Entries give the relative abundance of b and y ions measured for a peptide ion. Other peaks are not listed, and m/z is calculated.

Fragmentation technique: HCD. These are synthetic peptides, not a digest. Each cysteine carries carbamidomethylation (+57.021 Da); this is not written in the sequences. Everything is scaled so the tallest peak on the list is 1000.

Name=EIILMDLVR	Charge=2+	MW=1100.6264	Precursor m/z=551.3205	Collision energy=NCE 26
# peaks
175.119 ... 54 = y1
243.134 ... 394 = b2
274.187 ... 40 = y2
317.173 ... 12 = y5++
356.218 ... 167 = b3
373.715 ... 80 = y6++
387.271 ... 88 = y3
430.257 ... 88 = y7++
469.302 ... 36 = b4
486.799 ... 7 = y8++
502.298 ... 425 = y4
600.343 ... 4 = b5
633.339 ... 1000 = y5
715.370 ... 4 = b6
746.423 ... 963 = y6
859.507 ... 738 = y7
972.591 ... 3 = y8

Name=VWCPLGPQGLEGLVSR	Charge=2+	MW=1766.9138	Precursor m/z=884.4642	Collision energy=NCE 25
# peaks
175.119 ... 12 = y1
262.151 ... 51 = y2
286.155 ... 252 = b2
361.219 ... 35 = y3
446.186 ... 471 = b3
474.303 ... 4 = y4
528.296 ... 14 = y10++
531.325 ... 60 = y5
543.238 ... 16 = b4
556.807 ... 22 = y11++
613.349 ... 28 = y12++
656.323 ... 71 = b5
660.367 ... 48 = y6
661.875 ... 668 = y13++
713.344 ... 90 = b6
741.890 ... 1000 = y14++
773.452 ... 15 = y7
830.473 ... 61 = y8
834.930 ... 51 = y15++
938.455 ... 19 = b8
958.532 ... 13 = y9
995.477 ... 4 = b9
1055.584 ... 275 = y10
1108.561 ... 17 = b10
1112.606 ... 333 = y11
1225.690 ... 42 = y12
1237.603 ... 15 = b11
1294.625 ... 5 = b12
1322.743 ... 842 = y13
1407.709 ... 17 = b13
1482.773 ... 107 = y14
1506.777 ... 16 = b14

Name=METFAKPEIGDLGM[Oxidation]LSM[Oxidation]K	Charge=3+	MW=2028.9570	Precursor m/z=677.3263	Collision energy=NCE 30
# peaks
147.113 ... 394 = y1
261.090 ... 1000 = b2
294.148 ... 157 = y2
362.138 ... 256 = b3
381.180 ... 239 = y3
406.206 ... 97 = y7++
492.230 ... 81 = y9++
494.264 ... 126 = y4
641.300 ... 216 = y5
661.820 ... 213 = y12++
698.321 ... 624 = y6
725.868 ... 205 = y13++
761.386 ... 271 = y14++
811.405 ... 312 = y7
834.920 ... 258 = y15++
885.444 ... 598 = y16++
934.434 ... 227 = b8
983.454 ... 320 = y9
1096.538 ... 141 = y10
1219.566 ... 167 = b11
1322.633 ... 451 = y12

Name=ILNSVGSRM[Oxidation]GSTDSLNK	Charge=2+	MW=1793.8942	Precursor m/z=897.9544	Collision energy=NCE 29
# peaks
147.113 ... 326 = y1
227.175 ... 315 = b2
261.156 ... 1000 = y2
341.218 ... 216 = b3
374.240 ... 173 = y3
461.272 ... 857 = y4
684.333 ... 184 = y13++
711.338 ... 172 = b14++
727.849 ... 176 = y14++
784.870 ... 459 = y15++
1268.590 ... 391 = y12
1334.637 ... 417 = b13
1421.669 ... 178 = b14
1534.753 ... 335 = b15

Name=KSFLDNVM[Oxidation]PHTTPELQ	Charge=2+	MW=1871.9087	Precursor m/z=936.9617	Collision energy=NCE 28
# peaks
147.076 ... 133 = y1
216.134 ... 59 = b2
260.160 ... 231 = y2
363.203 ... 50 = b3
389.203 ... 20 = y3
476.287 ... 110 = b4
486.256 ... 1000 = y4
587.304 ... 183 = y5
591.314 ... 253 = b5
593.290 ... 22 = b10++
643.814 ... 47 = b11++
694.337 ... 94 = b12++
705.357 ... 40 = b6
742.864 ... 11 = b13++
804.425 ... 168 = b7
807.385 ... 365 = b14++
825.410 ... 72 = y7
829.398 ... 20 = y14++
863.927 ... 386 = b15++
872.914 ... 31 = y15++
922.463 ... 389 = y8
951.460 ... 202 = b8
1048.513 ... 11 = b9
1069.498 ... 91 = y9
1168.567 ... 35 = y10
1185.572 ... 60 = b10
1282.610 ... 57 = y11
1286.620 ... 45 = b11
1387.667 ... 100 = b12
1397.637 ... 31 = y12
1510.721 ... 9 = y13